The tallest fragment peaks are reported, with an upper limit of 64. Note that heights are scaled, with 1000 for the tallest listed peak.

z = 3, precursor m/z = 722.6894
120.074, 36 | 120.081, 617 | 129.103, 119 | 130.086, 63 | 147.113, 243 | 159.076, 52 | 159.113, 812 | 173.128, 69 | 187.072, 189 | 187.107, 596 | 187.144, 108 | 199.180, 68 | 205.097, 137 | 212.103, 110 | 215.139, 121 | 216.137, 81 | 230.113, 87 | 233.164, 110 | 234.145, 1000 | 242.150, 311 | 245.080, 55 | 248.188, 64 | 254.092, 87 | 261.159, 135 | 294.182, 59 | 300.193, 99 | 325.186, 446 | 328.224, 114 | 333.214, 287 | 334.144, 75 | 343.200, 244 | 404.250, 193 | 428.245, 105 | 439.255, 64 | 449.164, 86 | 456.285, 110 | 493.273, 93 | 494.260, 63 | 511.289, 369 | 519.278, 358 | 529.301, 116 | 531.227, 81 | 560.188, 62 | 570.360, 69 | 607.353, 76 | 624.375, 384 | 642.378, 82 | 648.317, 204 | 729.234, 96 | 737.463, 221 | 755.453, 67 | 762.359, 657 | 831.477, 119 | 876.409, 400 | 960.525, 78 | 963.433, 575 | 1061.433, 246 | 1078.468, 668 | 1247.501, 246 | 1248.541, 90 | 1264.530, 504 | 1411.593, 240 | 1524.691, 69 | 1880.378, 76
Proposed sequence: SVIQTILFGEDSNNEDAVSK
Posterior probability: 99%
Close rivals: none
Mass error: -1.1 ppm; Share of listed intensity explained: 90%; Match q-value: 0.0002; Observed mass: 2165.046 Da; Residues whose order the peaks leave open: S1-V2, G9-E10
Matched peaks:
147.11 y1
234.15 y2
333.21 y3
404.25 y4
519.28 y5
648.32 y6
762.36 y7
876.41 y8
963.43 y9
1078.47 y10
1264.53 y12
1411.59 y13
1524.69 y14
187.11 b2
300.19 b3
428.25 b4
529.30 b5
642.38 b6
755.45 b7
129.10 y1-H2O
130.09 y1-NH3
216.14 y2-H2O
1061.43 y10-NH3
531.23 y10-NH3++
1247.50 y12-NH3
511.29 b5-H2O
624.38 b6-H2O
737.46 b7-H2O
159.11 a2
159.08 GE-CO internal
187.07 GE internal
187.14 TI-CO internal
205.10 FG internal
212.10 QT-H2O internal
215.14 TI internal
230.11 QT internal
233.16 LF-CO internal
242.15 IQ internal
261.16 LF internal
325.19 IQT-H2O internal
328.22 TIL internal
343.20 IQT internal
449.16 FGED internal
456.29 IQTI internal
120.08 immonium F

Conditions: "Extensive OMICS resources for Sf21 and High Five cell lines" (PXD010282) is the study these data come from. Organisms in this study: Spodoptera frugiperda and Trichoplusia ni. The sample: strain: High Five; material: cells; extract: tryptic peptides, high pH reversed-phase prefractionated; method: MaxQuant Andromeda peak list, HCD FTMS. Peptides were produced with trypsin as the protease. Processing: isotope clusters collapsed and converted to charge 1; other peaks left as measured.